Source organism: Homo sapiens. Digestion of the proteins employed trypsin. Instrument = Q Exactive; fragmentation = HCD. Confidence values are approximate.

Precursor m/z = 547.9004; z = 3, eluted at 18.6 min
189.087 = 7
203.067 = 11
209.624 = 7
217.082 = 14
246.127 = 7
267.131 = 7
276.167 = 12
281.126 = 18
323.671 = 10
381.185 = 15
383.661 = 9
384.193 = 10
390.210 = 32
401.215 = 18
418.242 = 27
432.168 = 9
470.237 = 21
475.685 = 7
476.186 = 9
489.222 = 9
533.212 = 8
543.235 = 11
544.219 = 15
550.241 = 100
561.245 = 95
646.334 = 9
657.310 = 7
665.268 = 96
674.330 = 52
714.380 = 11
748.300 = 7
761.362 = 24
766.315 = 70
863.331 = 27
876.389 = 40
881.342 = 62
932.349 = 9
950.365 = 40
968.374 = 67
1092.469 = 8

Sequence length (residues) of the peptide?
The peptide has 14 residues.

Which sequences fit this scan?
KGSQC[Carbamidomethyl]LSDTDC[Carbamidomethyl]NTR, probability 90%

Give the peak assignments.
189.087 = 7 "int DT-CO"
203.067 = 11 "int SD"
209.624 = 7 "unassigned"
217.082 = 14 "int DT"
246.127 = 7 "unassigned"
267.131 = 7 "unassigned"
276.167 = 12 "y2+"
281.126 = 18 "b5++"
323.671 = 10 "unassigned"
381.185 = 15 "b7++"
383.661 = 9 "y6++"
384.193 = 10 "unassigned"
390.210 = 32 "y3+"
401.215 = 18 "b4+"
418.242 = 27 "unassigned"
432.168 = 9 "y7-H2O++"
470.237 = 21 "unassigned"
475.685 = 7 "y8-H2O++"
476.186 = 9 "unassigned"
489.222 = 9 "b9++"
533.212 = 8 "y4-NH3+"
543.235 = 11 "b5-H2O+"
544.219 = 15 "b5-NH3+"
550.241 = 100 "y4+"
561.245 = 95 "b5+"
646.334 = 9 "a6+"
657.310 = 7 "unassigned"
665.268 = 96 "y5+"
674.330 = 52 "b6+"
714.380 = 11 "unassigned"
748.300 = 7 "y6-H2O+"
761.362 = 24 "b7+"
766.315 = 70 "y6+"
863.331 = 27 "y7-H2O+"
876.389 = 40 "b8+"
881.342 = 62 "y7+"
932.349 = 9 "unassigned"
950.365 = 40 "y8-H2O+"
968.374 = 67 "y8+"
1092.469 = 8 "b10+"

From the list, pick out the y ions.
y2, y3, y4, y5, y6, y7 and y8.

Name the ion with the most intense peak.
The signal at m/z 550.241 corresponds to y4+, namely the last 4 residues (CNTR), charge 1+.

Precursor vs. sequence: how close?
Since the calculated m/z is 547.9034, the error works out to -5.4 ppm.

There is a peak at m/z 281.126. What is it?
m/z 281.126 is identified as b5++, representing the first 5 residues (KGSQC), charge 2+.